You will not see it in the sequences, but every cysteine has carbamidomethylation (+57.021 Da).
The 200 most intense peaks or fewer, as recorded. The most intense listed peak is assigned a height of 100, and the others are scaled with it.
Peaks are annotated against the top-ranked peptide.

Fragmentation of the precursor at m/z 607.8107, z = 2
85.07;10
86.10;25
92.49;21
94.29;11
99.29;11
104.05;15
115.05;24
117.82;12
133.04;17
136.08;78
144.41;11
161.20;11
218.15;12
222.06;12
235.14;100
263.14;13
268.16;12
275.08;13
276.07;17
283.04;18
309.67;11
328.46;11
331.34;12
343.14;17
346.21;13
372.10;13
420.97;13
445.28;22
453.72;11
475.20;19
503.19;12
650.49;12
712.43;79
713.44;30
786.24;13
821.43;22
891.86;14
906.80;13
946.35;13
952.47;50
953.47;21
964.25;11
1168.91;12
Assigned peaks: 218.15 is y2, 346.21 is y3, 445.28 is y4, 712.43 is y7, 115.05 is b2, 275.08 is b3, 503.19 is b5, 372.10 is b4-H2O, 475.20 is a5, 268.16 is internal PAV, 86.10 is imm(L/I), 133.04 is imm(C(cam)), 713.44 is y7 isotope
Call: GGCDLPAVVQAK (0.99)
PTMs: only the fixed ones
Calculated mass: 1213.6125 Da
Precursor mass error: -4.7 ppm
Explained intensity: 33%
Bonds covered: 6 of 11
From protein: Microsomal triglyceride transfer protein (MTTP, A0A671WSL7)
Organism: Sparus aurata
Neutral mass: 1213.607 Da
Order taken from the database: D4-L5, P6-V8, A11-K12

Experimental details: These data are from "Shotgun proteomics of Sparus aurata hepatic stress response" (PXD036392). The material is from Sparus aurata. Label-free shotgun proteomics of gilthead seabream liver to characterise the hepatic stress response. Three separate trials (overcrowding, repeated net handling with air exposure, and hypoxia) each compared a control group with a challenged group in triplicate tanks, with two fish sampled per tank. Sample conditions: material: liver; trial: net handling; time: 45 days. Protein digestion was performed with trypsin. The mass spectrometer used for acquisition was Q Exactive.